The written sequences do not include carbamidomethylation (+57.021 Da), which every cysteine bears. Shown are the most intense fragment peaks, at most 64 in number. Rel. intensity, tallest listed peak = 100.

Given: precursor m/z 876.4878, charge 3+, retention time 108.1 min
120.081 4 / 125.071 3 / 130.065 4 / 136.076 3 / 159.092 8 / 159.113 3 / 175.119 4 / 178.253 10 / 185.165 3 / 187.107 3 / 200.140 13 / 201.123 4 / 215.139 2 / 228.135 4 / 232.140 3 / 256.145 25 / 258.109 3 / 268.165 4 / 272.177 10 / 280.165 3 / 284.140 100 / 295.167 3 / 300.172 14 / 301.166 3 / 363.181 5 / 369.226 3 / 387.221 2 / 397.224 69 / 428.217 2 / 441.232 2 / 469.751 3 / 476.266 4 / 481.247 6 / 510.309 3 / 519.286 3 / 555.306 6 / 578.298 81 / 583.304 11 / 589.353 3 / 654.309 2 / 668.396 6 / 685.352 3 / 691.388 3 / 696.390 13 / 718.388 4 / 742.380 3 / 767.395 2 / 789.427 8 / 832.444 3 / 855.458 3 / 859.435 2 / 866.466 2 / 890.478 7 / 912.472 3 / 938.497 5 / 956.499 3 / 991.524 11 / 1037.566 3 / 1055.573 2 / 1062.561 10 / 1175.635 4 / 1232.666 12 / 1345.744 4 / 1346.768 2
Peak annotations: 175.119 -> y1, 232.140 -> y2, 363.181 -> y3, 476.266 -> y4, 589.353 -> y5, 718.388 -> y6, 789.427 -> y7, 890.478 -> y8, 991.524 -> y9, 1062.561 -> y10, 1175.635 -> y11, 1232.666 -> y12, 1345.744 -> y13, 228.135 -> b2, 742.380 -> b7, 912.472 -> b9, 200.140 -> a2
Peptide: NIPTTQSGIGITVIGLATTAELLMGR
Match probability: 0.99
Modified residues: none; Theoretical neutral mass: 2626.4364 Da; Mass error: +2.0 ppm; Matched intensity: 18%; Backbone bonds with an ion: 16 of 25; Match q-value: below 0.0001; Order not fixed by the main ion series: N1-I2, P3-S7, G8-I9, G10-V13

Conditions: The biological source of the sample is Moorella thermoacetica ATCC 39073. Recorded for this sample: strain: ATCC 39073. Protease: trypsin. Which instrument and fragmentation? Orbitrap Fusion Lumos and HCD.